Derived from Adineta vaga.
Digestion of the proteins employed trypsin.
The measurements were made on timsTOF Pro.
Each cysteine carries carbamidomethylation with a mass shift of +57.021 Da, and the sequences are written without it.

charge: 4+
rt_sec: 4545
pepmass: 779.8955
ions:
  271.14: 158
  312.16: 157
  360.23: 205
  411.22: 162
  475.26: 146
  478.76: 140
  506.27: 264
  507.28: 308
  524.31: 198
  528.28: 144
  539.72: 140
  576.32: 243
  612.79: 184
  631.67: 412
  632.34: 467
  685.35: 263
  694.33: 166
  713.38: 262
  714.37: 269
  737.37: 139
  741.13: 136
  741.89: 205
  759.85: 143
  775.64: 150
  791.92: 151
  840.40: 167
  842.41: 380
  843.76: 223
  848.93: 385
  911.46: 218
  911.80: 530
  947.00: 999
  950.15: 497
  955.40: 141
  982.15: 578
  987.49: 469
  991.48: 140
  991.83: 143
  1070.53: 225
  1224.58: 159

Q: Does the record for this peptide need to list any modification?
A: Yes. Mods: deamidation on N24.

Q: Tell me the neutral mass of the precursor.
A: 3115.553 Da, from (m/z − 1.00728) × 4.

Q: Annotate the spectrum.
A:
360.23: y3
475.26: y4
576.32: y5
713.38: y6
842.41: y7
1070.53: y9
685.35: y11++
741.89: y12++
848.93: y14++
947.00: y16++
631.67: y16+++
911.46: y23+++
987.49: y25+++
271.14: b3
1224.58: b11
612.79: b11++
759.85: b14-NH3++
775.64: p-NH3++++
312.16: internal-PVD
411.22: internal-PVDV
524.31: internal-PVDVI
528.28: internal-IWLD
911.80: y23+++ isotope

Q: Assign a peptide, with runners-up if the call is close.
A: GVNNGFEQHQIPVDVIWLDIEHTN[Deamidated]GKR
Est. probability: 98%
Lower-ranked matches: n/a

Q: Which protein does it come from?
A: Glucosidase II subunit alpha (OXD698_LOCUS15872, A0A818Z3X2, Adineta steineri), residues 384 to 410 (other genes whose proteins hold it: 4).